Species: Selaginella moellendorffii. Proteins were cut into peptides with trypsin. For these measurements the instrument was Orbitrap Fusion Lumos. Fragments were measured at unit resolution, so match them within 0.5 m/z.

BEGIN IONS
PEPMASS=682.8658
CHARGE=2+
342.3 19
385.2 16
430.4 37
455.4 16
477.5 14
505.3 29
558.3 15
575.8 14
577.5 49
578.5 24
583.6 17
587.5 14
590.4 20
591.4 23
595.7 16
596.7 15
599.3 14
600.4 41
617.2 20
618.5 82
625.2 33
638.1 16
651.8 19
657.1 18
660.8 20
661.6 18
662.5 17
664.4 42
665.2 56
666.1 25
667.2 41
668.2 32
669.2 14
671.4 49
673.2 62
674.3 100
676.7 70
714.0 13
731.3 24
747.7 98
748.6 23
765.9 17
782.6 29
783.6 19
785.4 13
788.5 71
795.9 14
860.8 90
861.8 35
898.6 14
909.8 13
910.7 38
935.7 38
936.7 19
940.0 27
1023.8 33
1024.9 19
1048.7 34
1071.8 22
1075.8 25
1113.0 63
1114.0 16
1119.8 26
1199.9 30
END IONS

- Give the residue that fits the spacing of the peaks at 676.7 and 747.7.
  The residue matching the gap of 71.0 is alanine (A), residue mass 71.0.

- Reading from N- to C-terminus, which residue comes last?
  Arginine (R)

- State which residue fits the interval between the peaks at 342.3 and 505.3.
  With a residue mass of 163.1, tyrosine (Y) matches the gap of 163.0.

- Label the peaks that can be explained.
  y4 430.4; y5 577.5; y6 676.7; y7 747.7; y8 860.8; y9 1023.8; b3 342.3; b4 505.3; b5 618.5; b7 788.5; b8 935.7; b9 1048.7; b10 1119.8; b5-18 600.4; a5 590.4; prec-18(2+) 674.3; y5 isotope 578.5; y7 isotope 748.6; y8 isotope 861.8; b8 isotope 936.7; y9 isotope 1024.9

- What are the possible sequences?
  DPEYLAVFLAAR
Certainty: 0.99

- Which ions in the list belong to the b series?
  b3, b4, b5, b7, b8, b9 and b10.

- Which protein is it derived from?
  EF-hand domain-containing protein (SELMODRAFT_121336, D8SNV2), residues 513 to 524; it is shared, with other genes numbering 1.

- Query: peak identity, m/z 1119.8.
  It is b10 at m/z 1119.8: the first 10 residues (DPEYLAVFLA), charge 1+.